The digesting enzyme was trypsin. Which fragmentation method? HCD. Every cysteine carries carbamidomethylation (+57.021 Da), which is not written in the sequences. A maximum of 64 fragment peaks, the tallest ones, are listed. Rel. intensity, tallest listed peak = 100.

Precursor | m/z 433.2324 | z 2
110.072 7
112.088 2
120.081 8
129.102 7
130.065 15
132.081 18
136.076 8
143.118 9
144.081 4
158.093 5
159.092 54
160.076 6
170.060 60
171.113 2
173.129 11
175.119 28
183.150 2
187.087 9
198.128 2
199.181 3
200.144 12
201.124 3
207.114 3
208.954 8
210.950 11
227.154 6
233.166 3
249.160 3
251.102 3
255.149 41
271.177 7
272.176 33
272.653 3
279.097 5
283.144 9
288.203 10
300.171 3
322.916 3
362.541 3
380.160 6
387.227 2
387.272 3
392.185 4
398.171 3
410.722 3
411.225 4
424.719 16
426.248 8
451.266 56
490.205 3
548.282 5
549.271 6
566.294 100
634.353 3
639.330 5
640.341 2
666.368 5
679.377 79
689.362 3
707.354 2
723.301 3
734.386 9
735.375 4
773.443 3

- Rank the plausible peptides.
  #1 WLDYLR 0.99

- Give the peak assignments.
  566.29 [y4], 679.38 [y5], 451.27 [y3], 159.09 [W immonium], 272.18 [a2], 175.12 [y1], 424.72 [parent-NH3++], 288.20 [y2], 136.08 [Y immonium], 271.18 [y2-NH3], 549.27 [y4-NH3], 548.28 [y4-H2O], 158.09 [y1-NH3], 279.10 [DY internal], 392.19 [LDY internal], 300.17 [b2], 251.10 [DY-CO internal], 112.09 [R-NH3 immonium]

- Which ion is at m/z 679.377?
  Assignment for m/z 679.377: y5, i.e. the last 5 residues (LDYLR), charge 1+.

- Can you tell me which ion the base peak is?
  At m/z 566.294 the ion is y4, which denotes the last 4 residues (DYLR), charge 1+.